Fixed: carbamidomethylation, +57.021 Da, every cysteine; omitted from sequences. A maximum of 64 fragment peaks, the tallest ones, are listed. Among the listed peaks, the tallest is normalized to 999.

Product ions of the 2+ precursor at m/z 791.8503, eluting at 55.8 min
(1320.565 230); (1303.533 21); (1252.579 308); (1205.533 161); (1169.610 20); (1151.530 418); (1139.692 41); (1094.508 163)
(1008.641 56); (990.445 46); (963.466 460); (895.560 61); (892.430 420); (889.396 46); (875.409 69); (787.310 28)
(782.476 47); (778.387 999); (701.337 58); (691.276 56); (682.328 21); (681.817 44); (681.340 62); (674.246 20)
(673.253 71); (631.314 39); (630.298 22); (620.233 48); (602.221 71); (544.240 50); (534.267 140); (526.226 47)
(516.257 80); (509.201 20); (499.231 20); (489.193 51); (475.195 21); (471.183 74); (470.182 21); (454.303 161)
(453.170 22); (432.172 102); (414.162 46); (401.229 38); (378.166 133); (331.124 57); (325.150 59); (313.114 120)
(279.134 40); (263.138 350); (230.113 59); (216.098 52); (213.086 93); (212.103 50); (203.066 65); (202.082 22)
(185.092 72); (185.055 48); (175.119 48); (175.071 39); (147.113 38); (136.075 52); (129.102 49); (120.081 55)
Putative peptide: DSQTGMANPFRDPF (0.99)
PTMs: none; Chemical formula: C68H99N19O23S; Precursor mass error: -1.4 ppm; Intensity explained: 83%; Bonds covered: 11 of 13; Source protein: DET1 homolog (DET1, Q7L5Y6); Protein's organism: Homo sapiens; Residues the ladder does not order: D1-S2, P13-F14
Marked peaks:
(1320.565 230) "b12"; (1303.533 21) "b12-NH3"; (1252.579 308) "y11"; (1205.533 161) "b11"; (1169.610 20) "unassigned"; (1151.530 418) "y10"; (1139.692 41) "unassigned"; (1094.508 163) "y9"
(1008.641 56) "unassigned"; (990.445 46) "unassigned"; (963.466 460) "y8"; (895.560 61) "unassigned"; (892.430 420) "y7"; (889.396 46) "unassigned"; (875.409 69) "y7-NH3"; (787.310 28) "b8-H2O"
(782.476 47) "unassigned"; (778.387 999) "y6"; (701.337 58) "unassigned"; (691.276 56) "b7"; (682.328 21) "unassigned"; (681.817 44) "y12-H2O++"; (681.340 62) "y5"; (674.246 20) "b7-NH3"
(673.253 71) "b7-H2O"; (631.314 39) "unassigned"; (630.298 22) "unassigned"; (620.233 48) "b6"; (602.221 71) "b6-H2O"; (544.240 50) "unassigned"; (534.267 140) "y4"; (526.226 47) "unassigned"
(516.257 80) "y4-H2O"; (509.201 20) "unassigned"; (499.231 20) "unassigned"; (489.193 51) "b5"; (475.195 21) "unassigned"; (471.183 74) "b5-H2O"; (470.182 21) "unassigned"; (454.303 161) "unassigned"
(453.170 22) "unassigned"; (432.172 102) "b4"; (414.162 46) "b4-H2O"; (401.229 38) "int. PFR"; (378.166 133) "y3"; (331.124 57) "b3"; (325.150 59) "unassigned"; (313.114 120) "b3-H2O"
(279.134 40) "unassigned"; (263.138 350) "y2"; (230.113 59) "int. QT"; (216.098 52) "int. SQ"; (213.086 93) "int. DP"; (212.103 50) "int. NP"; (203.066 65) "b2"; (202.082 22) "unassigned"
(185.092 72) "int. DP-CO"; (185.055 48) "b2-H2O"; (175.119 48) "unassigned"; (175.071 39) "a2"; (147.113 38) "unassigned"; (136.075 52) "unassigned"; (129.102 49) "unassigned"; (120.081 55) "Imm-F"

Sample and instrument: In terms of species, the sample is from Homo sapiens. The spectra were recorded with HCD fragmentation.